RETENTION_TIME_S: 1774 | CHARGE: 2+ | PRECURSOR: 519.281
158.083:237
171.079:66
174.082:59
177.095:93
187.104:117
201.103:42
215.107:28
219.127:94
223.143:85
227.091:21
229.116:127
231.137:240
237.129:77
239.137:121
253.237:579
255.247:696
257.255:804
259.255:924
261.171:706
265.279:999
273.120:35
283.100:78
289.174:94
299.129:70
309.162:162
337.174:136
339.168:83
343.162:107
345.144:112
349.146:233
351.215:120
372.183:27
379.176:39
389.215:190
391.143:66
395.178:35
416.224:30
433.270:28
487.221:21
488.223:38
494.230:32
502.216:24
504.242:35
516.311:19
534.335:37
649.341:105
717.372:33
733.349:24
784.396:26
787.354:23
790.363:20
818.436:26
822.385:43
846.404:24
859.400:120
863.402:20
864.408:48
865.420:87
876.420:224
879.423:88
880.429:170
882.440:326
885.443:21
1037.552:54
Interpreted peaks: 389.215 is y3 | 504.242 is y4 | 433.270 is b2 | 649.341 is b4 | 273.120 is y2-17 | 372.183 is y3-17 | 487.221 is y4-17 | 516.311 is b3-18 | 1037.552 is prec
Top hit: (+304.21)-GATDVDR - fairly high
Elemental formula: C36[13C]7H73N11[15N]2O16; Calculated mass: 1036.5474 Da; Matched intensity: 5%; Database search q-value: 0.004; Order not shown by the fragments: G1-A2, V5-R7

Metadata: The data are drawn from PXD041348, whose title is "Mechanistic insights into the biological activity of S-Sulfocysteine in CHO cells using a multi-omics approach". The origin of the sample is Cricetulus griseus. Sample conditions: run type: fraction series; strain: CHO-K1 GS; material: cells; extract: tryptic peptides, high pH reversed-phase fraction; fraction: fraction 1. The proteins had been digested by trypsin. Source instrument: timsTOF Pro.